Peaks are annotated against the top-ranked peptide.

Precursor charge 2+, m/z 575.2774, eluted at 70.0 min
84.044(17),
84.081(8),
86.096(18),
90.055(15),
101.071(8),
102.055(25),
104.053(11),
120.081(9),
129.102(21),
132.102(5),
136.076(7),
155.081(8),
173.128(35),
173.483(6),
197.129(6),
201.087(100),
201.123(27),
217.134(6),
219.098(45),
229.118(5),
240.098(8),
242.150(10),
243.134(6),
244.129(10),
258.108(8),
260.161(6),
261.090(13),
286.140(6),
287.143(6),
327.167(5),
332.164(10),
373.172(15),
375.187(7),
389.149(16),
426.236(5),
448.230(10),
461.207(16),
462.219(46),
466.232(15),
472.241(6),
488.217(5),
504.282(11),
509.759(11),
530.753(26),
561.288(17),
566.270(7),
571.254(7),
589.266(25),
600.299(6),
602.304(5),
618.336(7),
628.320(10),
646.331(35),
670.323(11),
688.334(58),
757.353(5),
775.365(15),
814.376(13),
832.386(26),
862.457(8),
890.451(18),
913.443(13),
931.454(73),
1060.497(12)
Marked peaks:
  90.055 y1
  219.098 y2
  375.187 y4
  462.219 y5
  561.288 y6
  201.123 b2
  332.164 b3
  461.207 b4
  589.266 b5
  688.334 b6
  775.365 b7
  832.386 b8
  931.454 b9
  1060.497 b10
  201.087 y2-18
  571.254 b5-18
  670.323 b6-18
  757.353 b7-18
  814.376 b8-18
  913.443 b9-18
  173.128 a2
  566.270 parent-18^2
  229.118 internal VE
  240.098 internal EQ-18
  244.129 internal VSG
  258.108 internal EQ
  261.090 internal ME
  286.140 internal GVE
  373.172 internal SGVE
  389.149 internal MEQ
  488.217 internal MEQV
  84.044 Imm-E-18
  86.096 Imm-L/I
  101.071 Imm-Q
  102.055 Imm-E
  104.053 Imm-M
Candidate: SLMEQVSGVEA (very high)
Formula: C47H80N12O19S; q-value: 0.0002; From protein: Insulin receptor substrate 2 (IRS2, Q9Y4H2); Observed mass: 1148.540 Da; Residues the ladder does not order: S1-L2
Probably mixed in: RQYPTPFQL (2+), giving y1 132.102, y2 260.161, b3 448.230, y4 504.282, b5 646.331, b7 890.451

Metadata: Sample organism: Homo sapiens. Experimental condition: run type: fraction series; strain: SK-N-MC expressing HLA-A*02:01; material: cells; health: Ewing sarcoma; treatment: interferon gamma; dose: 100 IU/mL; time: 24 h; extract: HLA class I peptides (bb7.2 immunoprecipitation); fraction: 9. No protease step here; the peptides were measured undigested. Spectra were recorded on Orbitrap Fusion using HCD fragmentation.